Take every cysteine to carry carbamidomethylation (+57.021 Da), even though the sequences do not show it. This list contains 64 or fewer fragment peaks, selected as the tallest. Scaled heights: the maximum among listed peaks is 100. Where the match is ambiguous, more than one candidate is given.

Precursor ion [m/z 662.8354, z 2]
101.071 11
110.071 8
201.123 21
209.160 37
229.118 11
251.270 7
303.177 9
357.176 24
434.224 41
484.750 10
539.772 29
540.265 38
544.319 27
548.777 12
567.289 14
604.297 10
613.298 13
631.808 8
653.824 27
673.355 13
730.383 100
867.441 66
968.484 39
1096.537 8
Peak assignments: 303.177 = y(3); 544.319 = y(6); 673.355 = y(7); 730.383 = y(8); 867.441 = y(9); 434.224 = y(9) 2+; 968.484 = y(10); 484.750 = y(10) 2+; 1096.537 = y(11); 548.777 = y(11) 2+; 613.298 = y(12) 2+; 229.118 = b(2); 357.176 = b(3); 539.772 = y(11)-H2O 2+; 540.265 = y(11)-NH3 2+; 604.297 = y(12)-H2O 2+; 201.123 = a(2); 653.824 = precursor-H2O 2+; 101.071 = Imm-Q; 110.071 = Imm-H
Candidate: VEQTHGEGALAGR
Posterior probability: 99%
Precursor mass error: +2.4 ppm; Bonds covered: 8 of 12; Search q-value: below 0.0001; Stretches of unproven order: G8-L10, A11-R13

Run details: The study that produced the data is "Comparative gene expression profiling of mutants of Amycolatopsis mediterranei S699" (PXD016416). Origin (species): Amycolatopsis mediterranei S699. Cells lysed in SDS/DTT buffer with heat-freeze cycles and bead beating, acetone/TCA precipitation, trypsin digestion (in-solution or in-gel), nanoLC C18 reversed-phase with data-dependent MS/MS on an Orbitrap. Conditions of this sample: material: cells. The digest was prepared with trypsin. The mass spectrometer was Q Exactive.